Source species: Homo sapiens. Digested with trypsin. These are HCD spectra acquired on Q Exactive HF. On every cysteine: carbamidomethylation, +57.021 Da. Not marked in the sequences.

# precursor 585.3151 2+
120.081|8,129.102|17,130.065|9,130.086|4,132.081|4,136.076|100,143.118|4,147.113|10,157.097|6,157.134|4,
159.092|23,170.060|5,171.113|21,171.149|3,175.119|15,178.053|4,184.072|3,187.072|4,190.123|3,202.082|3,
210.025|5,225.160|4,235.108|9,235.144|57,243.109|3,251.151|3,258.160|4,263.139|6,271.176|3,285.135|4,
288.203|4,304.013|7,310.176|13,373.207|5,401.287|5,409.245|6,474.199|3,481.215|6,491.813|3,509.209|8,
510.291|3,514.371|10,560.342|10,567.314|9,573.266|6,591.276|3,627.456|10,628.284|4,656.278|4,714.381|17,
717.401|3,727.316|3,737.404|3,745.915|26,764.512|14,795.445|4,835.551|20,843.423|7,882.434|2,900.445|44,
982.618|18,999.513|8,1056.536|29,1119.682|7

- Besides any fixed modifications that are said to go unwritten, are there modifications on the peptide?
  No, there is none to report.

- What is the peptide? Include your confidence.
  IGVGEFGTVYK (very strong, 99%)

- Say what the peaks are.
  * 136.076 = imm. Y
* 900.445 = y8+
* 1056.536 = y10+
* 171.113 = b2+
* 714.381 = y6+
* 129.102 = y1-H2O+
* 310.176 = y2+
* 147.113 = y1+
* 567.314 = y5+
* 999.513 = y9+
* 120.081 = imm. F
* 843.423 = y7+
* 409.245 = y3+
* 157.097 = GV internal
* 130.086 = y1-NH3+
* 187.072 = GE internal
* 143.118 = a2+
* 510.291 = y4+
* 882.434 = y8-H2O+
Likely also present: YVGGQEHFAHLLILR, 3+, precursor 584.99. Ions: y1+ 175.119, b2+ 263.139, y2+ 288.203, y3+ 401.287, y4+ 514.371, y5+ 627.456, y6+ 764.512, y7+ 835.551, y8+ 982.618, y9+ 1119.682